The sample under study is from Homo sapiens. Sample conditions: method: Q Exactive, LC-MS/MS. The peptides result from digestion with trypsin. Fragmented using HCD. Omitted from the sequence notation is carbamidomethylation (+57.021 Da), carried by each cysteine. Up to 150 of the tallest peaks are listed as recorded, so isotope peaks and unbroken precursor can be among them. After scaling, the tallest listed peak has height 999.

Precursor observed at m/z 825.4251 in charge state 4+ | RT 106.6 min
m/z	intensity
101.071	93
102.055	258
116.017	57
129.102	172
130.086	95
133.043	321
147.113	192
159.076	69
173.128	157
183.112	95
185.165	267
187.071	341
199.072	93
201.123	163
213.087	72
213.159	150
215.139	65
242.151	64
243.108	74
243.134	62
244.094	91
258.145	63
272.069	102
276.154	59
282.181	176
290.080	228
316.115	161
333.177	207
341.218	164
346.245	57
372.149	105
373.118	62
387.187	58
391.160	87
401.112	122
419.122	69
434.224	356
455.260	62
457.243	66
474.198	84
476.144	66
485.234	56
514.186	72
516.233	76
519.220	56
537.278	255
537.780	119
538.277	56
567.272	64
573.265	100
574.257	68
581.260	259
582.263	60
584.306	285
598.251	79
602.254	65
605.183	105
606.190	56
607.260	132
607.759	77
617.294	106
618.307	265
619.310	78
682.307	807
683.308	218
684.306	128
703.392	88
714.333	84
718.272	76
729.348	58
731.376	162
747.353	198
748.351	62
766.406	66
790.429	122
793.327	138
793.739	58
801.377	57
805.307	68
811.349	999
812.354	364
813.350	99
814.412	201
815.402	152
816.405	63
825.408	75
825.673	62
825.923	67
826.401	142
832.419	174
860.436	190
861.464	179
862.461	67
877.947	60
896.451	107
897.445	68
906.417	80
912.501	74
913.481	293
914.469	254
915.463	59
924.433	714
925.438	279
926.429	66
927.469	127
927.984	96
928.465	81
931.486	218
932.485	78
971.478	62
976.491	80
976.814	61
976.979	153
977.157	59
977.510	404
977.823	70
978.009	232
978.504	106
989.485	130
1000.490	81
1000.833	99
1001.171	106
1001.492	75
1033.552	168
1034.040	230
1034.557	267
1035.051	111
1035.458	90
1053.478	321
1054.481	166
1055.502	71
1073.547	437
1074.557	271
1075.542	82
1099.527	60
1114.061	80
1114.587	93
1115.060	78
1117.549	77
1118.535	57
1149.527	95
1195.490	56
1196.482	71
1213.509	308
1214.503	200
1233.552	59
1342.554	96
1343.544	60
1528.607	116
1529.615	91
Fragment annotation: 1073.55 is y10; 133.04 is C(cam) immonium; 1074.56 is y10 iso1; 102.06 is E immonium; 537.28 is y10(2+); 147.11 is y1; 861.46 is y8; 282.18 is b3-18; 129.10 is y1-18; 1033.55 is b20(2+); 201.12 is b2; 173.13 is a2; 927.47 is b18(2+); 790.43 is y7; 537.78 is y10(2+) iso1; 896.45 is y24(3+); 617.29 is y11(2+); 1001.17 is y28(3+) iso2; 1000.83 is y28(3+) iso1; 183.11 is b2-18; 130.09 is y1-17; 101.07 is Q immonium; 703.39 is y6; 1000.49 is y28(3+); 976.49 is y9; 912.50 is b10; 862.46 is y8 iso1; 877.95 is b17(2+); 1233.55 is y11; 346.25 is y3; 538.28 is y10(2+) iso2
Sequence: VTVAGLAGKDPVQCSRDVVICPDASLEDAKK (very likely, 90%)
Modified residues: only the fixed ones
Theoretical neutral mass: 3297.6697 Da
Precursor error: +0.5 ppm
Intensity explained: 21%
Cleavages seen: 14 of 30
Protein's organism: Homo sapiens
Precursor neutral mass: 3297.671 Da